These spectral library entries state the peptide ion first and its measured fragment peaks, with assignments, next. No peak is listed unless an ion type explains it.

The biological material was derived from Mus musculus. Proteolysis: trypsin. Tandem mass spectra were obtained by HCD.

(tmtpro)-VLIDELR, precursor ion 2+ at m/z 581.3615
157.108 2 y1-H2O
158.092 13 y1-NH3
175.119 57 y1
229.119 2 internal-ID
245.077 6 internal-DE
271.177 12 y2-NH3
288.203 100 y2
305.214 6 whole tag
342.202 2 internal-LID
358.161 3 internal-IDE
376.288 8 a1
399.235 4 y3-H2O
400.219 2 y3-NH3
404.283 30 b1
417.246 68 y3
471.244 3 internal-LIDE
515.246 3 y4-NH3
517.367 24 b2
532.273 4 y4
572.357 5 precursor-H2O 2+
602.457 2 a3
630.451 18 b3
645.357 5 y5
741.416 1 y6-NH3
745.478 79 b4
758.441 22 y6
846.526 9 a5
874.521 82 b5
959.611 2 a6
987.610 11 b6
Match probability: 0.99

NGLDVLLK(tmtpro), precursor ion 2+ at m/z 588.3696
144.077 9 a2
172.072 26 b2
187.108 4 internal-DV-CO
215.103 3 internal-DV
267.145 3 b3-H2O
268.129 9 b3-NH3
285.156 28 b3
286.140 9 internal-GLD
305.214 4 whole tag
328.187 5 internal-LDV
382.172 7 b4-H2O
383.156 12 b4-NH3
385.208 3 internal-GLDV
400.182 37 b4
451.320 84 y1
471.256 7 a5
481.241 4 b5-H2O
482.224 11 b5-NH3
499.251 10 b5
564.404 100 y2
584.340 3 a6
595.309 6 b6-NH3
612.335 5 b6
677.488 90 y3
776.556 25 y4
891.583 43 y5
Match probability: 0.99

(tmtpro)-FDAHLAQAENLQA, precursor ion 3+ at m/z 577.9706
200.103 33 y2-H2O
200.139 4 internal-NL-CO
201.087 25 y2-NH3
218.114 10 y2
226.082 4 internal-EN-H2O
228.134 3 internal-NL
242.150 5 internal-LQ
244.093 3 internal-EN
271.140 2 internal-AQA
313.187 2 y3-H2O
314.171 2 y3-NH3
315.130 4 internal-AEN
322.188 2 internal-AHL
329.146 2 internal-QAE
388.207 34 b4 2+
443.189 2 internal-QAEN
444.749 20 b5 2+
452.283 2 b1
480.268 31 b6 2+
544.297 59 b7 2+
567.310 19 b2
571.302 9 b8-NH3 2+
579.815 60 b8 2+
627.310 2 y6-H2O
635.823 3 b9-NH3 2+
638.347 18 b3
644.336 65 b9 2+
692.353 4 b10-H2O 2+
692.845 10 b10-NH3 2+
701.357 100 b10 2+
747.411 3 a4
748.895 2 b11-H2O 2+
757.899 18 b11 2+
775.406 20 b4
860.493 2 a5
888.490 14 b5
959.526 13 b6
1087.584 2 b7
Match probability: 0.99